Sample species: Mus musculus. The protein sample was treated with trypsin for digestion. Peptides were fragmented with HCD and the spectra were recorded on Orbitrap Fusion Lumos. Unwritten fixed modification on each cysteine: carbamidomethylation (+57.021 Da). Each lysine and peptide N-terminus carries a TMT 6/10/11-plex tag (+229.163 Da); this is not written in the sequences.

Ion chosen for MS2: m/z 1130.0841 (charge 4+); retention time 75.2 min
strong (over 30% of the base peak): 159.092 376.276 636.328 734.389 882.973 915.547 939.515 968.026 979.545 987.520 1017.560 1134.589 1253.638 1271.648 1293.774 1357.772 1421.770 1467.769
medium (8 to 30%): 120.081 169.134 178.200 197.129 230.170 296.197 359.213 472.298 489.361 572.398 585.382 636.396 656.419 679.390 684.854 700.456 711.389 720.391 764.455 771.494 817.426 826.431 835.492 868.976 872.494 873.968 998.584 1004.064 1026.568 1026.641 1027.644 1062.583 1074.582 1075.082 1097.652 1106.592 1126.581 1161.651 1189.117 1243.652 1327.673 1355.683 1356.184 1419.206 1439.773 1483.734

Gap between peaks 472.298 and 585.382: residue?
Observed 113.084, residue mass 113.084, matched to leucine or isoleucine (L/I).

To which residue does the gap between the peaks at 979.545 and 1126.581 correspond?
Gap: 147.036 | Match: methionine (M) with oxidation | Residue mass: 147.035

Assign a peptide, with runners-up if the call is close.
ELLASEDFHPVPSIIGVNNDEFGWSIPVVM[+15.9949]GSAQM[+15.9949]IK [99%]

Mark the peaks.
376.276	y1
489.361	y2
636.396	y3
764.455	y4
835.492	y5
979.545	y7
1126.581	y8
1421.770	y11
711.389	y11++
359.213	b1
472.298	b2
585.382	b3
656.419	b4
872.494	b6
987.520	b7
1134.589	b8
1271.648	b9
636.328	b9++
684.854	b10++
1467.769	b11
734.389	b11++
826.431	b13++
882.973	b14++
939.515	b15++
968.026	b16++
1017.560	b17++
1074.582	b18++
1189.117	b20++
1253.638	b21++
1355.683	b23++
572.398	y3-CH4SO
700.456	y4-CH4SO
771.494	y5-CH4SO
915.547	y7-CH4SO
1062.583	y8-CH4SO
1161.651	y9-CH4SO
1357.772	y11-CH4SO
679.390	y11-CH4SO++
817.426	b13-H2O++
873.968	b14-H2O++
1483.734	b25-NH3++
1106.592	a8
1243.652	a9
1439.773	a11
169.134	internal PV-CO
197.129	internal PV
296.197	internal PVV
120.081	immonium F
159.092	immonium W
230.170	cleaved tag
1075.082	b18++ 13C
1356.184	b23++ 13C